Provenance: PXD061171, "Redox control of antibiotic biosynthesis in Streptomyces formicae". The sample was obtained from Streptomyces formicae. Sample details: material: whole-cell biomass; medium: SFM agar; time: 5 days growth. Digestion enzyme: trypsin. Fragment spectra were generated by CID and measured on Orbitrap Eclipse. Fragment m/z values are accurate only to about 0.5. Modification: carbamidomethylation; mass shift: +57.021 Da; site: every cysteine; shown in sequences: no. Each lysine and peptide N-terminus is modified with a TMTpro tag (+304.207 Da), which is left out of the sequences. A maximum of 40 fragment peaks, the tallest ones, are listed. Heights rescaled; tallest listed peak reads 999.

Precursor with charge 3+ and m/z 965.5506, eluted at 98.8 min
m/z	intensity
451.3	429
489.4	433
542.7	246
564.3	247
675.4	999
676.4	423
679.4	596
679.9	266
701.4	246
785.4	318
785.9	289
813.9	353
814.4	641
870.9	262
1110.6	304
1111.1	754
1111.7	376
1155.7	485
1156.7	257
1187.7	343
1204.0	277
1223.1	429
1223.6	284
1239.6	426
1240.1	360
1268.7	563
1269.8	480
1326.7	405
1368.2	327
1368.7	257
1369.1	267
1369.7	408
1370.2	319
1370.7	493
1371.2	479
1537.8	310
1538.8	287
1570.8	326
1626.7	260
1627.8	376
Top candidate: IAWPAQLALGPDGLGNSLDHIK 0.99
Chemical formula: C120[13C]14H214N30[15N]4O36
Precursor error: -0.4 ppm
Cleavages seen: 11 of 21
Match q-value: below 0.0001
Taxon: Streptomyces formicae
Measured neutral mass: 2893.630 Da
Order not fixed by the main ion series: P4-A8, P11-D12, G13-L14, G15-D19
Peak assignments:
451.3,y1+
489.4,b2+
564.3,y2+
675.4,b3+
676.4,b3+ 13C
679.9,y10++
701.4,y3+
785.4,y12++
814.4,y13++
870.9,y14++
1111.1,y19++
1155.7,b8+
1156.7,b8+ 13C
1187.7,y8+
1204.0,y20++
1223.1,b21++
1239.6,y21++
1268.7,b9+
1269.8,b9+ 13C
1537.8,b12+
1538.8,b12+ 13C
1626.7,y13+